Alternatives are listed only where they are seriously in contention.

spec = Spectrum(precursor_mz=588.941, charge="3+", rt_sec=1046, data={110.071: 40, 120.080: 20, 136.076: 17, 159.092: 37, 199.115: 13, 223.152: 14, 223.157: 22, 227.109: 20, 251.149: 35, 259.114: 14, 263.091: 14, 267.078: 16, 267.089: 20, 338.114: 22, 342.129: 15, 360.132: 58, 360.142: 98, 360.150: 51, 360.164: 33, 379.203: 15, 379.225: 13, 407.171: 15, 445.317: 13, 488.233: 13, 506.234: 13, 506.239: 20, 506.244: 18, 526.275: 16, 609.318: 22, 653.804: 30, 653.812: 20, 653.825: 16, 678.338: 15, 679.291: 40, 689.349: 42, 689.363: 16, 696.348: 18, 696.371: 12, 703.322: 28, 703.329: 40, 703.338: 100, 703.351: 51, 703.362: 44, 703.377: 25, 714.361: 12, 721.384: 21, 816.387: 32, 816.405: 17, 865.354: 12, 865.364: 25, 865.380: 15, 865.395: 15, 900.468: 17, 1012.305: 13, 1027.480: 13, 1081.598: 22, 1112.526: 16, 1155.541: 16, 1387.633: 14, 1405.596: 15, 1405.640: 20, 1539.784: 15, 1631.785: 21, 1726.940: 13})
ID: HIQFTSWPDHGVPED
P(correct): 99%
Modified residues: none
Calculated mass: 1763.7903 Da
Explained intensity: 42%
Protein: Receptor-type tyrosine-protein phosphatase C (PTPRC, P08575)
Location: 813-827
Precursor neutral mass: 1763.801 Da
Order taken from the database: H1-I2, T5-S6, P8-D9, H10-G11
Fragment matches: immonium H at 110.071, immonium F at 120.080, immonium W at 159.092, a2 at 223.157, b2 at 251.149, y2 at 263.091, y3-H2O at 342.129, y3 at 360.142, b3 at 379.203, internal PDHG at 407.171, internal PDHGV at 506.239, b4 at 526.275, b5-H2O at 609.318, b11(2+) at 653.804, b6-H2O at 696.348, b12(2+) at 703.338, b6 at 714.361, b14(2+) at 816.387, y8 at 865.364, b9 at 1112.526, b12-H2O at 1387.633, b12 at 1405.640, b14 at 1631.785

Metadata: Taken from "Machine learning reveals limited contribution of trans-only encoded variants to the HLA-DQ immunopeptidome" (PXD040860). Sample organism: Homo sapiens. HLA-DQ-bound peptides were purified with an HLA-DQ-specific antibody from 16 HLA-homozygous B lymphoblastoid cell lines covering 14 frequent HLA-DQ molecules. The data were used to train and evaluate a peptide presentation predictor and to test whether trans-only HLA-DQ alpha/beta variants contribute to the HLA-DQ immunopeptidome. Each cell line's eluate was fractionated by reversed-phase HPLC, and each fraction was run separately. The samples were not digested with a protease. Acquisition instrument: TripleTOF 5600.